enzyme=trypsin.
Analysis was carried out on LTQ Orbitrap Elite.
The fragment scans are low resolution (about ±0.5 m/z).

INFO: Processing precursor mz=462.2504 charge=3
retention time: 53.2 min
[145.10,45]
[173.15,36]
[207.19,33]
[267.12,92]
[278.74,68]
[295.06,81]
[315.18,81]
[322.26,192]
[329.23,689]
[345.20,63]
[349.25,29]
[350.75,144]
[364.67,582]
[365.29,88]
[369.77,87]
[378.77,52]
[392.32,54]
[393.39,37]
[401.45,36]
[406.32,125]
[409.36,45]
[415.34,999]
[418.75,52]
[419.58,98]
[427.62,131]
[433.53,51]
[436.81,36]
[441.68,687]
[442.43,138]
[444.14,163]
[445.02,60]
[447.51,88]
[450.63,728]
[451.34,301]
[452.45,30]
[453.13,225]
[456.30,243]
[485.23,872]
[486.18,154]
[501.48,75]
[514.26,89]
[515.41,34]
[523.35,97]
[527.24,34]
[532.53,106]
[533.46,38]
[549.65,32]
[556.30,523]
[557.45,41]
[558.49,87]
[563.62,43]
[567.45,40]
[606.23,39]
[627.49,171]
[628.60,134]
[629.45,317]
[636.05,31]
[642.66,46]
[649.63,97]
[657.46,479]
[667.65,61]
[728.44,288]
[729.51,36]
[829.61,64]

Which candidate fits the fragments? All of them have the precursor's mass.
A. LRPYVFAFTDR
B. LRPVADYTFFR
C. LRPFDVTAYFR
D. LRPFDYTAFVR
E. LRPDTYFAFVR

Selected: C, LRPFDVTAYFR. Matched b and y ions: 7 for A, 5 for B, 19 for C, 9 for D and 7 for E.

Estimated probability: 99%
Peak annotations: {"278.74": "y4 2+", "315.18": "b5 2+", "322.26": "y2", "329.23": "y5 2+", "349.25": "b3-H2O", "364.67": "b6 2+", "369.77": "y6-H2O 2+", "378.77": "y6 2+", "406.32": "b7-H2O 2+", "415.34": "b7 2+", "450.63": "b8 2+", "456.30": "precursor-H2O 3+", "485.23": "y3", "486.18": "y3 13C", "514.26": "b4", "515.41": "b4 13C", "523.35": "b9-H2O 2+", "532.53": "b9 2+", "556.30": "y4", "557.45": "y4 13C", "558.49": "y9 2+", "627.49": "y10-H2O 2+", "629.45": "b5", "657.46": "y5", "728.44": "b6", "729.51": "b6 13C", "829.61": "b7"}